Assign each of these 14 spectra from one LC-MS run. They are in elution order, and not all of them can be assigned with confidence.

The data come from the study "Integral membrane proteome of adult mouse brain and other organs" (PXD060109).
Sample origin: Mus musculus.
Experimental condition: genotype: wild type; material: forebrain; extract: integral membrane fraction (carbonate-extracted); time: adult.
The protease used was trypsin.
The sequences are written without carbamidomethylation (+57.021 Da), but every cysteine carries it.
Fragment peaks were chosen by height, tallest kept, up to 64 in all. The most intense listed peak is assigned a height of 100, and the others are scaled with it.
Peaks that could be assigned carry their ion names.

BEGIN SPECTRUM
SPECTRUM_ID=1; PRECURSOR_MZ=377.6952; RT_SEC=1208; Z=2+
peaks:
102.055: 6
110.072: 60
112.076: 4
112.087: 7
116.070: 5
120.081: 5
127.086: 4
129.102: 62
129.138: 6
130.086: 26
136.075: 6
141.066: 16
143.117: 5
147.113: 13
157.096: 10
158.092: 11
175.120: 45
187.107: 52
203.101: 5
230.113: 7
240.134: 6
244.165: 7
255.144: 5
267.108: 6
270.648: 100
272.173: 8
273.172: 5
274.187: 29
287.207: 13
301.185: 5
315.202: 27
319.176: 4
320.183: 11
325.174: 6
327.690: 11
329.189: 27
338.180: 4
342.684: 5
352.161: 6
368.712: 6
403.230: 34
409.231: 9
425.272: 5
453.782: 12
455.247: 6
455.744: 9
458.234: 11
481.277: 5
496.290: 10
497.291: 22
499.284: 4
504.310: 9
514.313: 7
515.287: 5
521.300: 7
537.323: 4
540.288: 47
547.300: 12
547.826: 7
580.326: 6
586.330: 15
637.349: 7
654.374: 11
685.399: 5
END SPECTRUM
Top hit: unknown
Precursor neutral mass: 753.376 Da

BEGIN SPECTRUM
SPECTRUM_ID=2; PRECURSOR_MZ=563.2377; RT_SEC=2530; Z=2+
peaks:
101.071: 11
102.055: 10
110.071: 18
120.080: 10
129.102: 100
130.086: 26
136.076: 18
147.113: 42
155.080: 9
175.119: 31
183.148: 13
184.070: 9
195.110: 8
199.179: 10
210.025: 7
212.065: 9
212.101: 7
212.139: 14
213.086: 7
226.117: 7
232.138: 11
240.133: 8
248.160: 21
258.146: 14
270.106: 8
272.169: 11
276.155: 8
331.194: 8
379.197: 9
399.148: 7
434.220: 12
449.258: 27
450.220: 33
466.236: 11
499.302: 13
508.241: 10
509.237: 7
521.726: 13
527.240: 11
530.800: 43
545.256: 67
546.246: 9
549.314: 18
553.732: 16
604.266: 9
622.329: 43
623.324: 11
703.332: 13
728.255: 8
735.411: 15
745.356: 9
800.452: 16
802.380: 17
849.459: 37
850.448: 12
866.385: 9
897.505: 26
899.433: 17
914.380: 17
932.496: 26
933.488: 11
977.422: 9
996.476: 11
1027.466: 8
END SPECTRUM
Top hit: no peptide assigned
Precursor neutral mass: 1124.461 Da

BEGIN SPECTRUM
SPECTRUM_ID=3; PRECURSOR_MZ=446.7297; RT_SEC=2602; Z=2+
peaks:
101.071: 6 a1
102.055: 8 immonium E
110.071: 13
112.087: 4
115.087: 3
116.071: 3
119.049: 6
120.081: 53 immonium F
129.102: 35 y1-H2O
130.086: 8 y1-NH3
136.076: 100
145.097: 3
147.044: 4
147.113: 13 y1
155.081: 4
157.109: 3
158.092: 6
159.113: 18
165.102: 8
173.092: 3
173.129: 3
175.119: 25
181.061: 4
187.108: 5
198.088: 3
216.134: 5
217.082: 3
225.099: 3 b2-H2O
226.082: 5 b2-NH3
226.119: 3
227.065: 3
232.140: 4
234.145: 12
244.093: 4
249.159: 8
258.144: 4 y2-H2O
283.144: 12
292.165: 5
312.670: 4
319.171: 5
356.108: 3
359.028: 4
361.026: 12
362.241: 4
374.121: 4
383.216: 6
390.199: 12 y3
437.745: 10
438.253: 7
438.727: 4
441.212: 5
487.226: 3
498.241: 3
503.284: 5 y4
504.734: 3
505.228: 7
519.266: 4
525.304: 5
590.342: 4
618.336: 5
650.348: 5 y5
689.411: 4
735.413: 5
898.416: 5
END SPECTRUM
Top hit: QNFINEK [95%]
Protein's organism: Mus musculus; Precursor neutral mass: 891.445 Da

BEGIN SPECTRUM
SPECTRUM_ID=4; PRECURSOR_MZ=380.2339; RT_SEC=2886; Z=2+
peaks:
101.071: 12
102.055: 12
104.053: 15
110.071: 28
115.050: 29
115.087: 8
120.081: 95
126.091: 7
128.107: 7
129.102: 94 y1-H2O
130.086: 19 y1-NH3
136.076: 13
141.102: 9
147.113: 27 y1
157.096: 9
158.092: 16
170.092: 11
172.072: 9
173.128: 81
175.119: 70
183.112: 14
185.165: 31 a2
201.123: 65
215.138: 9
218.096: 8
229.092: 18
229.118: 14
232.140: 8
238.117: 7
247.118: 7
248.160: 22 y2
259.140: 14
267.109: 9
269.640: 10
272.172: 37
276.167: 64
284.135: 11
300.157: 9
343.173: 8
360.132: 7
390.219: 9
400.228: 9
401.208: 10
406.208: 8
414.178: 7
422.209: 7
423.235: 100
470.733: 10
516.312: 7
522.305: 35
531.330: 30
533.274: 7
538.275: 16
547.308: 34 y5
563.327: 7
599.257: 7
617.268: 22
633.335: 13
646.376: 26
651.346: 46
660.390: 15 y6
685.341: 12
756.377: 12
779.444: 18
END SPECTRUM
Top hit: VLADITK [90%]
Protein's organism: Mus musculus; Precursor neutral mass: 758.453 Da
Looks chimeric with: GGNMKEVFTR (3+), giving b2 115.050, y1 175.119, b3 229.092, y2 276.167, b4 360.132, y3 423.235, y4 522.305, b6 617.268, y5 651.346, y6 779.444

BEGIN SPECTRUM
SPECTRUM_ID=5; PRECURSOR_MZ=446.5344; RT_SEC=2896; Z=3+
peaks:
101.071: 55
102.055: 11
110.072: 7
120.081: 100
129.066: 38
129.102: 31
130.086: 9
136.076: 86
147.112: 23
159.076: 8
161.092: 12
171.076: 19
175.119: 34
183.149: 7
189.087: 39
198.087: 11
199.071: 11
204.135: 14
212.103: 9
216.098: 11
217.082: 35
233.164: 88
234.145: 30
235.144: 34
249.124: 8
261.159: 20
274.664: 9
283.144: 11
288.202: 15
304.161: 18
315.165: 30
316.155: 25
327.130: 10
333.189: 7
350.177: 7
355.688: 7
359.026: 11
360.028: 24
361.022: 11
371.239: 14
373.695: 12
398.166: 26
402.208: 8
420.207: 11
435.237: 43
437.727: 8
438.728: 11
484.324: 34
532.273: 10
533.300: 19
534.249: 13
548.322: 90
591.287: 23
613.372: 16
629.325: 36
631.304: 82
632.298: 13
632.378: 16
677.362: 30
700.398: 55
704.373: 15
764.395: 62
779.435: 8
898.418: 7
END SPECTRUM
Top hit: no reliable match
Precursor neutral mass: 1336.581 Da

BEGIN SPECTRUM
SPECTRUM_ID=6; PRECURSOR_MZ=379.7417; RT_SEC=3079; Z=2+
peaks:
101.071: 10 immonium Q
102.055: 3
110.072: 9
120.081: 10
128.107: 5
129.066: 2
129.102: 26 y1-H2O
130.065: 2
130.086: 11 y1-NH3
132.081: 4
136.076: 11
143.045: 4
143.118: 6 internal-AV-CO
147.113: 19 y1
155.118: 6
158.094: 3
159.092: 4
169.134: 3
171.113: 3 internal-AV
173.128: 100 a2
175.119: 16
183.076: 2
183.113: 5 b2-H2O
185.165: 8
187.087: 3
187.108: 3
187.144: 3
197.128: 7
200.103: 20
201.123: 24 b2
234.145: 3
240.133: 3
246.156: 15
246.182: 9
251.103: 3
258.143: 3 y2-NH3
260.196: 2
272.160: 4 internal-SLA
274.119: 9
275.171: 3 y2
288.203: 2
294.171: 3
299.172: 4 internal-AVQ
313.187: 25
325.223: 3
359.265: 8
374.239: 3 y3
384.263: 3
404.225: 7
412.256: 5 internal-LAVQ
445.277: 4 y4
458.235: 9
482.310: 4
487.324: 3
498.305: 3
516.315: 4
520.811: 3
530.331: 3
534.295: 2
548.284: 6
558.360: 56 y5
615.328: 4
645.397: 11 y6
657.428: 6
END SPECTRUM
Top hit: ISLAVQK [95%]
Protein's organism: Mus musculus; Precursor neutral mass: 757.469 Da

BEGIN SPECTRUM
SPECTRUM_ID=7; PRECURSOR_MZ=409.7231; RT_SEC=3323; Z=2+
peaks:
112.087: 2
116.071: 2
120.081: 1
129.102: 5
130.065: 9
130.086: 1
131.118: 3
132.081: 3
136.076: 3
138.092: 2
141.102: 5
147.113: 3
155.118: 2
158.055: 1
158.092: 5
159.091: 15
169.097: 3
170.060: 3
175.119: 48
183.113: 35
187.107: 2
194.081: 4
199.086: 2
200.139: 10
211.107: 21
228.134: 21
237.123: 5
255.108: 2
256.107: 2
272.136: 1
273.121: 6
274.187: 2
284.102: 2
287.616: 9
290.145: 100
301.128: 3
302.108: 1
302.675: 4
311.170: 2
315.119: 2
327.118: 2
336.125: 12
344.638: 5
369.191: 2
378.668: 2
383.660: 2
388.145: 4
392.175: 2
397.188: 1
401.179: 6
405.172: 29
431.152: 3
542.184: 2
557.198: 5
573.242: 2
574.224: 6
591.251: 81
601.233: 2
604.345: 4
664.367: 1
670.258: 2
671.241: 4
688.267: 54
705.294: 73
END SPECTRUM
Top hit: no peptide assigned
Precursor neutral mass: 817.432 Da

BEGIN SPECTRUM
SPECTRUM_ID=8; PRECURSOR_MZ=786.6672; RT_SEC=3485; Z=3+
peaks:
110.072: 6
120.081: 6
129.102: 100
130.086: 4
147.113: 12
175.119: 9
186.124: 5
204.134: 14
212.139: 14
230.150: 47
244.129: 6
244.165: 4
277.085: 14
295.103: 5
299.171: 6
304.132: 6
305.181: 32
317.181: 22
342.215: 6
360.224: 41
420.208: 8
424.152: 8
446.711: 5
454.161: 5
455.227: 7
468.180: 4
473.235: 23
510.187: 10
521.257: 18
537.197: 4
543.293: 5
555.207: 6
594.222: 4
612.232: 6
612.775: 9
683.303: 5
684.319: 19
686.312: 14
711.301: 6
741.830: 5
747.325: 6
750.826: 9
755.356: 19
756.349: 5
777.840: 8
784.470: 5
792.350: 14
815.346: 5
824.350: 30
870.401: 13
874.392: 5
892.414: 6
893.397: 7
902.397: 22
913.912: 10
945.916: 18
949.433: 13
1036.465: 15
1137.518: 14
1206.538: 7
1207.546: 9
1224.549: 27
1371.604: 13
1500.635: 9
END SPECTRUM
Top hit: no peptide assigned
Precursor neutral mass: 2356.980 Da

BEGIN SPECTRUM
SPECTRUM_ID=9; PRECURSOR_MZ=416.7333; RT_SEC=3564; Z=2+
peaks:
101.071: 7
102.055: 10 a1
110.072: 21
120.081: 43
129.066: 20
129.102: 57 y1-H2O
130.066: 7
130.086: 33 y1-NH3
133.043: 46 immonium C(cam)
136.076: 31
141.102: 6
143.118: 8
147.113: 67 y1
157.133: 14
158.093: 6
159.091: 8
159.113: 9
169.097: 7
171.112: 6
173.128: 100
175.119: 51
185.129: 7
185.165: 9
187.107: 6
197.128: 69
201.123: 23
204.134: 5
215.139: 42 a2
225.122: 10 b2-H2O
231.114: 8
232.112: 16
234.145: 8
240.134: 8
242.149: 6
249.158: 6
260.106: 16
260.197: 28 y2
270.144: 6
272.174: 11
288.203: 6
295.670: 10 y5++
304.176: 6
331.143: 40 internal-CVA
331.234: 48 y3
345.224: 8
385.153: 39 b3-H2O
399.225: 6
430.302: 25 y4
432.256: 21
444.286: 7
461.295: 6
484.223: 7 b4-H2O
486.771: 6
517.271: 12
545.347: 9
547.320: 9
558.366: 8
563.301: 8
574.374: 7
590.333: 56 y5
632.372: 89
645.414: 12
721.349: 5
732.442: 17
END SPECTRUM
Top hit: EICVAIK [90%]
Protein's organism: Mus musculus; Precursor neutral mass: 831.452 Da

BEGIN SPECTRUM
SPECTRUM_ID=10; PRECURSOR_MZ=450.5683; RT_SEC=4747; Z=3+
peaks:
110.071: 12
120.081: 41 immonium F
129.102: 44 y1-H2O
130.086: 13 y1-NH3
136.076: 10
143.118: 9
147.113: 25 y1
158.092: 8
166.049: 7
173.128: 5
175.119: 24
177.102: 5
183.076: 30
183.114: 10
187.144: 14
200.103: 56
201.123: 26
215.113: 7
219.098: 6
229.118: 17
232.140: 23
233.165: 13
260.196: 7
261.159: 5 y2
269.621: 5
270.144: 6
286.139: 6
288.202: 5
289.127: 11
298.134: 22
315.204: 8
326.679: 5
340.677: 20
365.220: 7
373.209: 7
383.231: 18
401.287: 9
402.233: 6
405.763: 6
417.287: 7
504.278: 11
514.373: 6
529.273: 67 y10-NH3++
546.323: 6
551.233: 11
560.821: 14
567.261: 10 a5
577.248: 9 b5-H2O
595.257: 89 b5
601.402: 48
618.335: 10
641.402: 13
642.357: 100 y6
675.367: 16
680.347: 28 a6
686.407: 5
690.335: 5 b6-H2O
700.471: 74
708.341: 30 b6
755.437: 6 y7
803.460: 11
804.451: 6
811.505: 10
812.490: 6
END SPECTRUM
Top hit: QFTSMLQPGVNK [25%]
Precursor neutral mass: 1348.683 Da

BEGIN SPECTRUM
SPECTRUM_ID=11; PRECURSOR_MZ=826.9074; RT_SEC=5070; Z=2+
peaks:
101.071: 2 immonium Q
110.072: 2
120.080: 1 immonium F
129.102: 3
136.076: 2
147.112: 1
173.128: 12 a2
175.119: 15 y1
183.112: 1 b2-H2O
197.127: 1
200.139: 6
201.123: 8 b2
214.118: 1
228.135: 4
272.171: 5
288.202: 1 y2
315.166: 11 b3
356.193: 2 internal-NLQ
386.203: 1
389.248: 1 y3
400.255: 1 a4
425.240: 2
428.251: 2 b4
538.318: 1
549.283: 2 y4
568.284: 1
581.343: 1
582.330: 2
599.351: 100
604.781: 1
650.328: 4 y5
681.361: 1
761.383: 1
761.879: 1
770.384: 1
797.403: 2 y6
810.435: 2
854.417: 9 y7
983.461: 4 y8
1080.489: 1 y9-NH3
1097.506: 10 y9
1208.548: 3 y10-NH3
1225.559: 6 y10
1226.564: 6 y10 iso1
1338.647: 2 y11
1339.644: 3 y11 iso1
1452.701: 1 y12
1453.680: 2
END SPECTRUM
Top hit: TVNLQNEGFTCTIR [99%]
Protein's organism: Mus musculus; Precursor neutral mass: 1651.800 Da

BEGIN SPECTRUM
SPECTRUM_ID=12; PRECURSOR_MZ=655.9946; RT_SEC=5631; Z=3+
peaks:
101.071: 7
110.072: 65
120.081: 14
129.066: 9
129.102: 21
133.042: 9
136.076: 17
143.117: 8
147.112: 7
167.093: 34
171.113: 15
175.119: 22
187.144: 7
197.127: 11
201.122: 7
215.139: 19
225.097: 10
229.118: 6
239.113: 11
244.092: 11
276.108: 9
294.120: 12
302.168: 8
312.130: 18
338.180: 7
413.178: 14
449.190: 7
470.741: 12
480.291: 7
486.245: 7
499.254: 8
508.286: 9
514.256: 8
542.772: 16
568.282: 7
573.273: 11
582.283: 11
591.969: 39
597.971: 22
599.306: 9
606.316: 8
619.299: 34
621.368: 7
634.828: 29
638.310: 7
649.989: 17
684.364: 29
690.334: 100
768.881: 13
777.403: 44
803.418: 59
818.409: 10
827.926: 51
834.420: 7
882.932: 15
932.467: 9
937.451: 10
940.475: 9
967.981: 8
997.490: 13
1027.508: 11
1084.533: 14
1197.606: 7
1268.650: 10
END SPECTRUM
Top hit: unidentified
Precursor neutral mass: 1964.962 Da

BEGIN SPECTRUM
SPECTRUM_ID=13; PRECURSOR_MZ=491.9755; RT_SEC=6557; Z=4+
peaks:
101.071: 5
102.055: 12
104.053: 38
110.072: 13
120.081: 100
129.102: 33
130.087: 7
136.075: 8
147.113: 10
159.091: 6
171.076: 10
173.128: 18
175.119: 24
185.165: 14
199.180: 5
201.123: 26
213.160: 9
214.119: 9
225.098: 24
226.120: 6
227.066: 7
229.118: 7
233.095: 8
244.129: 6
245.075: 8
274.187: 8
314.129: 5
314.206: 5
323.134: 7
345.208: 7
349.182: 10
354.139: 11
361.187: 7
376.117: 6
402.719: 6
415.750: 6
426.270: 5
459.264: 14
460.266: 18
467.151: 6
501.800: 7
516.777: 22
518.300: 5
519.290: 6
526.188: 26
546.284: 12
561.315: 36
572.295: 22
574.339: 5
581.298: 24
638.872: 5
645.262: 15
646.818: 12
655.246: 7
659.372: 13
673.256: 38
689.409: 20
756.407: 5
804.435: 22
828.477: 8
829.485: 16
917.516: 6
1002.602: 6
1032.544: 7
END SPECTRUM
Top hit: unidentified
Precursor neutral mass: 1963.873 Da

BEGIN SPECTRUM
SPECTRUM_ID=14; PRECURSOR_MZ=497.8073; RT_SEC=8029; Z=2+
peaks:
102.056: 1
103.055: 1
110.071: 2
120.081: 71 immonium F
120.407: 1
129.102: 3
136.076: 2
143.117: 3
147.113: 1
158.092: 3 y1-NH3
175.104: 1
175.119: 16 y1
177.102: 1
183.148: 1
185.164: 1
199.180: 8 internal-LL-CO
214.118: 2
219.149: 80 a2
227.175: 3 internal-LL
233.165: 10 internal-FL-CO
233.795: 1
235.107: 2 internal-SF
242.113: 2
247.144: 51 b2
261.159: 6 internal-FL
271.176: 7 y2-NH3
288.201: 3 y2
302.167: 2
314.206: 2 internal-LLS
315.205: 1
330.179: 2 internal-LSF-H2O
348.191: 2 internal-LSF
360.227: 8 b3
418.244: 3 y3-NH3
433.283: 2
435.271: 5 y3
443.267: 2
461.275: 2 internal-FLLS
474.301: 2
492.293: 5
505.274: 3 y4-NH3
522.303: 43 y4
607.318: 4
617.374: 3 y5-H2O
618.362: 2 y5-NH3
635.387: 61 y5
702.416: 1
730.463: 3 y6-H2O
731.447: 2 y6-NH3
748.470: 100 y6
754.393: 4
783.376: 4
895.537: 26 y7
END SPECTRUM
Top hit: VFLLSFIR [99%]
Protein's organism: Mus musculus; Precursor neutral mass: 993.600 Da